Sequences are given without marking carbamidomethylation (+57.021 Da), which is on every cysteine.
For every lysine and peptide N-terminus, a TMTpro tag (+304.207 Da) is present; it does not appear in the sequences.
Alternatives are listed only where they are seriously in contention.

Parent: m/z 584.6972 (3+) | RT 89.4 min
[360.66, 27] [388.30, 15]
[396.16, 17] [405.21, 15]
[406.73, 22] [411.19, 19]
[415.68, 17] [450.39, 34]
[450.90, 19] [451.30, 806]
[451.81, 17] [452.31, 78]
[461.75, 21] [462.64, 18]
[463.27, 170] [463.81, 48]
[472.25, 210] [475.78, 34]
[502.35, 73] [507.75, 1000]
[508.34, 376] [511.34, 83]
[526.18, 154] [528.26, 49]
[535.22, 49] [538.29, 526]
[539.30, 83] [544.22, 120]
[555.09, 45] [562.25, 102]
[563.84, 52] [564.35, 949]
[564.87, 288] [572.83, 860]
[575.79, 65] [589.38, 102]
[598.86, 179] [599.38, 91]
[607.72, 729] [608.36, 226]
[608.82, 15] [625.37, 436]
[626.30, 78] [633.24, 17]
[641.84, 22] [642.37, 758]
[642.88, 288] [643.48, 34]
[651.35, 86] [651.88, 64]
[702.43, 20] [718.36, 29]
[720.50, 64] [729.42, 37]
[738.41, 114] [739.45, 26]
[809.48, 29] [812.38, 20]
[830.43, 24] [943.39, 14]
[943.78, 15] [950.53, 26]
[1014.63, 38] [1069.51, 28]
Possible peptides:
1. LDPVTLALSSK (prob. 99%)
Modified residues: only the fixed ones | Calculated mass: 1751.0690 Da | Error: +0.4 ppm | Backbone bonds with an ion: 8 of 10 | Protein match: Htaa domain-containing protein (KY5_2268c, A0A291Q6Z4) | Residues: 416-426 | Species: Streptomyces formicae | Neutral mass: 1751.070 Da
Peak identities: b7(2+) 507.75, b8(2+) 564.35, y1 451.30, b10-18(2+) 642.37, b9(2+) 607.72, y2 538.29, y3 625.37, b6(2+) 472.25, b9-18(2+) 598.86, b6-18(2+) 463.27, y4 738.41, y8(2+) 562.25, b10(2+) 651.35, y2 isotope 539.30, y3 isotope 626.30, y4-18 720.50, b7 1014.63, b4 729.42, y5 809.48, y4 isotope 739.45, b5 830.43, b5-18(2+) 406.73, y6(2+) 461.75

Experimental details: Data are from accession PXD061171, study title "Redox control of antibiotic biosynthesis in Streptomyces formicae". Species sampled: Streptomyces formicae. The sample: material: whole-cell biomass; medium: SFM agar; time: 5 days growth. Protease: trypsin. Fragment spectra were generated by CID and measured on Orbitrap Eclipse. Fragment tolerance: 0.5 m/z.